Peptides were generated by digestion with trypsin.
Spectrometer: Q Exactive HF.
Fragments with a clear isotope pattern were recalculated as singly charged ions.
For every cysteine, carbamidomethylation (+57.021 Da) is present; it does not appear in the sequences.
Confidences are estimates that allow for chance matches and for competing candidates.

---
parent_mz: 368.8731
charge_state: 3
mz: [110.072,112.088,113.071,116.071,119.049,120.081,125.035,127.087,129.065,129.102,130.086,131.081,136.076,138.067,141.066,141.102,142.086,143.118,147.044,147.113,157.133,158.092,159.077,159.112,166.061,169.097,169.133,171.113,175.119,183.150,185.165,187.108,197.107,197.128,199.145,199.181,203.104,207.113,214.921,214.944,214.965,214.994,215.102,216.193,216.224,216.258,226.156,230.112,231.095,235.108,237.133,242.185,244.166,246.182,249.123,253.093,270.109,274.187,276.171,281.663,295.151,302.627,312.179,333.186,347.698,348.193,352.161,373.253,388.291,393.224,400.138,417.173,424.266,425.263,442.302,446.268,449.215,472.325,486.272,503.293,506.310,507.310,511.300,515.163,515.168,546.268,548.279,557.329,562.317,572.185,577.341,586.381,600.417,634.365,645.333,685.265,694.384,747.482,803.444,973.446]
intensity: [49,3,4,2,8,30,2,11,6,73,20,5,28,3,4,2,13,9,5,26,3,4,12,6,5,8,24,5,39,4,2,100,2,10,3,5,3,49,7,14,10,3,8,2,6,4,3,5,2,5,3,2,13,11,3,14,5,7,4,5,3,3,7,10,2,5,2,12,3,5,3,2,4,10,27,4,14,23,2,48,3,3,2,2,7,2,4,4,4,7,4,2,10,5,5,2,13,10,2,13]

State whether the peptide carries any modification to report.
No modifications to list.

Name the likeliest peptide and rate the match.
DVPVHDPVVK
Probability: 98%

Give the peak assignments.
110.072 (H immonium); 129.102 (y1-H2O); 130.086 (y1-NH3); 147.113 (y1); 187.108 (a2); 215.102 (b2); 246.182 (y2); 347.698 (y6 2+); 352.161 (internal VHD); 442.302 (y4); 449.215 (internal PVHD); 546.268 (internal PVHDP); 548.279 (b5); 557.329 (y5); 645.333 (internal PVHDPV); 694.384 (y6)

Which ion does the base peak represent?
m/z 187.108 represents a2, namely the first 2 residues (DV), charge 1+, minus CO.